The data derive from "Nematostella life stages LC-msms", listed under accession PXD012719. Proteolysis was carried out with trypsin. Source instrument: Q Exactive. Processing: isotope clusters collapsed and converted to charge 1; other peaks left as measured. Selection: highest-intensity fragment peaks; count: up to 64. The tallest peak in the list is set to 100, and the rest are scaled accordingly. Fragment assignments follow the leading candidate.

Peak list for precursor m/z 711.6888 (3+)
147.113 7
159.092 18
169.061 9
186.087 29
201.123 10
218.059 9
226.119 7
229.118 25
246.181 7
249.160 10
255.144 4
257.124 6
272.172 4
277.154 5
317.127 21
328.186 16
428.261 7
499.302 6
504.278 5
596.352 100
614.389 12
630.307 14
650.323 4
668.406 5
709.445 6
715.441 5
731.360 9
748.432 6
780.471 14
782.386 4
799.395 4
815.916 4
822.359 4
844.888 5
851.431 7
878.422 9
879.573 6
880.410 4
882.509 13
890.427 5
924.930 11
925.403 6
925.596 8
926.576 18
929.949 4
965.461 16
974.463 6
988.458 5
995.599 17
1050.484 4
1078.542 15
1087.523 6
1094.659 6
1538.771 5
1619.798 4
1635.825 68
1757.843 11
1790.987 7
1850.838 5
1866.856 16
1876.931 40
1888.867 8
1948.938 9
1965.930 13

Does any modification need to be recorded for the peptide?
None to report.

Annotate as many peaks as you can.
630.307 (y6) | 731.360 (y7) | 878.422 (y8) | 965.461 (y9) | 1078.542 (y10) | 1538.771 (y14) | 1635.825 (y15) | 1876.931 (y18) | 186.087 (b2) | 257.124 (b3) | 169.061 (b2-NH3) | 226.119 (int APG)

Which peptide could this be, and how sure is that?
GQAPGSPPYTVLSFTGGFHGR
Confidence: 99%

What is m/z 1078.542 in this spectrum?
The ion at m/z 1078.542 is y10, corresponding to the last 10 residues (LSFTGGFHGR), charge 1+.

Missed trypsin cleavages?
The peptide contains none.

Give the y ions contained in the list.
y6, y7, y8, y9, y10, y14, y15 and y18.

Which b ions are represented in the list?
b2 and b3.